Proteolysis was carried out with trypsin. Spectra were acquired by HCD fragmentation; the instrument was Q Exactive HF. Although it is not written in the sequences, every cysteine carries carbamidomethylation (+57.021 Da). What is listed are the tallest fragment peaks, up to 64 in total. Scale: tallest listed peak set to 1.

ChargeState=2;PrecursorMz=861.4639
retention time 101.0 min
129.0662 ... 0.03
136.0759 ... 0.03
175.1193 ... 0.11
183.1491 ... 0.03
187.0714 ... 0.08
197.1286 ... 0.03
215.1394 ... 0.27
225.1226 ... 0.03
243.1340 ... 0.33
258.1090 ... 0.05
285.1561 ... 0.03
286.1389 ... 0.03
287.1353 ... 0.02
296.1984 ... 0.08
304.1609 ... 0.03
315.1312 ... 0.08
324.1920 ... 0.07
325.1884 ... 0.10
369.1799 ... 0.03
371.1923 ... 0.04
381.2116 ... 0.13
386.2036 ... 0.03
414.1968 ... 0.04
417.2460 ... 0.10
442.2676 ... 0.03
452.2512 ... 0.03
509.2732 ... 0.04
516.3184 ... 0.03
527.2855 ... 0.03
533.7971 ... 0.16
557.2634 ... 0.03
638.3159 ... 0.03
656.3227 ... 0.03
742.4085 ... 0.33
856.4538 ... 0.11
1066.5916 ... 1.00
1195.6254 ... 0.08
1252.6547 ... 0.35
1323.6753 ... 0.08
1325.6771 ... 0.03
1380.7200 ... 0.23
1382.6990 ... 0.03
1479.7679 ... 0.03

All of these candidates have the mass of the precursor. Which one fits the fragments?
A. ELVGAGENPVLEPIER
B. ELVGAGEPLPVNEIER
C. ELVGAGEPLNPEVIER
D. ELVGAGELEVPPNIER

C, i.e. ELVGAGEPLNPEVIER. b and y ions matched: 13 for A, 14 for B, 16 for C and 13 for D.

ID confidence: probable
Annotation: 175.1193 [y1]; 304.1609 [y2]; 417.2460 [y3]; 516.3184 [y4]; 742.4085 [y6]; 856.4538 [y7]; 1066.5916 [y9]; 533.7971 [y9²⁺]; 1195.6254 [y10]; 1252.6547 [y11]; 1323.6753 [y12]; 1380.7200 [y13]; 1479.7679 [y14]; 243.1340 [b2]; 527.2855 [b6]; 656.3227 [b7]; 287.1353 [y2-NH3]; 225.1226 [b2-H2O]; 324.1920 [b3-H2O]; 381.2116 [b4-H2O]; 452.2512 [b5-H2O]; 509.2732 [b6-H2O]; 638.3159 [b7-H2O]; 215.1394 [a2]; 129.0662 [GA internal]; 187.0714 [GE internal]; 258.1090 [AGE internal]; 285.1561 [VGAG internal]; 315.1312 [GAGE internal]; 325.1884 [PLN internal]